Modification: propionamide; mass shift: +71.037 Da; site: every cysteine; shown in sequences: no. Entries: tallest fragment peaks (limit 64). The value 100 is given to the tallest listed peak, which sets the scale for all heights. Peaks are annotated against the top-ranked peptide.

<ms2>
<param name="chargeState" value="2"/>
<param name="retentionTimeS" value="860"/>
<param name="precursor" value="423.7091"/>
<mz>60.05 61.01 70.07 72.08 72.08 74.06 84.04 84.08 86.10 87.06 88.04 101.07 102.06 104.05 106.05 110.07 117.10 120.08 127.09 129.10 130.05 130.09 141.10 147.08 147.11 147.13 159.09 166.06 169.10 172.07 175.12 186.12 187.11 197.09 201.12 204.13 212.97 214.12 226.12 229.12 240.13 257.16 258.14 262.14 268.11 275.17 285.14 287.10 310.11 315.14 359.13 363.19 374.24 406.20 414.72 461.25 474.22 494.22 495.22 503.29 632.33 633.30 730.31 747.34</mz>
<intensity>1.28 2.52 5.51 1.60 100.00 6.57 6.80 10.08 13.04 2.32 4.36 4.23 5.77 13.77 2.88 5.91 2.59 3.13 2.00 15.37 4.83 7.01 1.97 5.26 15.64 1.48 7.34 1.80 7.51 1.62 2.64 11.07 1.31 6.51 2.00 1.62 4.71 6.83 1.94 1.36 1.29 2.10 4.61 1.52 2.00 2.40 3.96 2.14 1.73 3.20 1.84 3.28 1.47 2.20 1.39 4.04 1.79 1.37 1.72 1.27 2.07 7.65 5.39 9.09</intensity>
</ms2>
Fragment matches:
Imm-V: 72.08
y(1): 147.11
y(1)-H2O: 129.10
a(2): 186.12
Imm-K-NH3: 84.08
y(6): 747.34
y(5): 633.30
Imm-W: 159.09
y(1)-NH3: 130.09
b(2): 214.12
Imm-Q-NH3: 84.04
b(2)-NH3: 197.09
y(6)-NH3: 730.31
y(2)-NH3: 258.14
Imm-D: 88.04
Imm-Q: 101.07
y(3): 461.25
WQ internal: 315.14
y(2): 275.17
Imm-N: 87.06
NGD internal: 287.10
y(2)-H2O: 257.16
GDW internal: 359.13
NG internal: 172.07
Candidates: {"VNGDWQK": "confident, 99%"}
Theoretical neutral mass: 845.4032 Da | Error: +0.6 ppm | Share of listed intensity explained: 65% | Backbone bonds with an ion: 5 of 6 | Protein's organism: Bos taurus | Residues whose order the peaks leave open: G3-D4

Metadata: Source organism: Bos taurus. Sample details: strain: German Holstein; material: kidney cortex and medulla; medium: total mixed ration, 15% crude protein. Proteolysis: trypsin. These spectra were measured on Q Exactive HF.